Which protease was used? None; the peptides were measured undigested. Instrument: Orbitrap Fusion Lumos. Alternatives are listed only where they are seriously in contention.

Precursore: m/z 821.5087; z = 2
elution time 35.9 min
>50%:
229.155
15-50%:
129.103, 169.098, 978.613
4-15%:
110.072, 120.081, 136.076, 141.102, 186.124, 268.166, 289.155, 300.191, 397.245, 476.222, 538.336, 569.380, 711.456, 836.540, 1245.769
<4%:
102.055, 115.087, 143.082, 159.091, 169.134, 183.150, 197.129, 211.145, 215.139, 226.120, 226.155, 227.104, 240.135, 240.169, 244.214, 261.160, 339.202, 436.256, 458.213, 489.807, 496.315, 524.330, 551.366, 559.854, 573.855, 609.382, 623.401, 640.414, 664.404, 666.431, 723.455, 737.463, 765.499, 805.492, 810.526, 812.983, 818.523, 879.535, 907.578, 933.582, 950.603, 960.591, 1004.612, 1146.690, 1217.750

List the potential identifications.
AALGKKAAPAVPAVPAPI
Confidence in the match: 0.99
Alternatives: none found

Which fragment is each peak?
a(2)+ 115.087, AP-CO internal 141.102, b(2)+ 143.082, AP internal 169.098, VP-CO internal 169.134, GK internal 186.124, VP internal 197.129, y(2)-H2O+ 211.145, y(2)+ 229.155, AAP internal 240.135, PAV internal 268.166, y(3)+ 300.191, APAV internal 339.202, y(4)+ 397.245, PAVPA internal 436.256, b(11)++ 489.807, y(5)+ 496.315, b(12)++ 538.336, b(6)-H2O+ 551.366, b(6)+ 569.380, b(13)++ 573.855, b(7)+ 640.414, y(7)+ 664.404, b(8)+ 711.456, b(10)+ 879.535, b(11)-H2O+ 960.591, b(11)+ 978.613, b(13)+ 1146.690, b(14)+ 1245.769